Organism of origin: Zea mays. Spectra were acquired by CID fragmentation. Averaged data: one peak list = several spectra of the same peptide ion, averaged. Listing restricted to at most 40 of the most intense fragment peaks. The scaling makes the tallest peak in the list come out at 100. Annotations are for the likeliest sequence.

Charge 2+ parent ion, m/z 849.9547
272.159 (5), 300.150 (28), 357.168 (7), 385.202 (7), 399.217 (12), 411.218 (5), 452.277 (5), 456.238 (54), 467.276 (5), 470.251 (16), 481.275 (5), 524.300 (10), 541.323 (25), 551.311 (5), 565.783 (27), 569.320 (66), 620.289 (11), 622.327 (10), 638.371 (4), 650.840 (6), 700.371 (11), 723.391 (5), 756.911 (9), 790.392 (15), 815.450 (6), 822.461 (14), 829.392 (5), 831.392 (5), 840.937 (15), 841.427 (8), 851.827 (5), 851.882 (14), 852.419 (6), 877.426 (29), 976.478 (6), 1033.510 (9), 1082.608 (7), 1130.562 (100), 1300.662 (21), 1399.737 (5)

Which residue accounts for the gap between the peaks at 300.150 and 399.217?
The distance between the peaks is 99.067, which fits the residue mass of valine (V), 99.068.

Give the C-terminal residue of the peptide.
Residue: arginine (R).

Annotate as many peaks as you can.
- a3, 272.159
- b3, 300.150
- b4, 399.217
- b5, 456.238
- a6, 541.323
- b6-H2O, 551.311
- y11²⁺, 565.783
- b6, 569.320
- y5, 620.289
- y12²⁺, 622.327
- y13²⁺, 650.840
- y14²⁺, 700.371
- b8, 723.391
- y15²⁺, 756.911
- y7, 790.392
- b9, 822.461
- precursor-H2O²⁺, 840.937
- precursor-NH3²⁺, 841.427
- y8, 877.426
- y10, 1033.510
- y11, 1130.562
- y13, 1300.662
- y14, 1399.737

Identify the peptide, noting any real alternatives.
DALVGLPGVSGLSTEQR (confident)

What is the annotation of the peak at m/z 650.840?
The signal at m/z 650.840 corresponds to y13²⁺, namely the last 13 residues (GLPGVSGLSTEQR), charge 2+.

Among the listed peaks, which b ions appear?
b3, b4, b5, b6, b8 and b9.

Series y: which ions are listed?
y5, y7, y8, y10, y11, y12, y13, y14 and y15.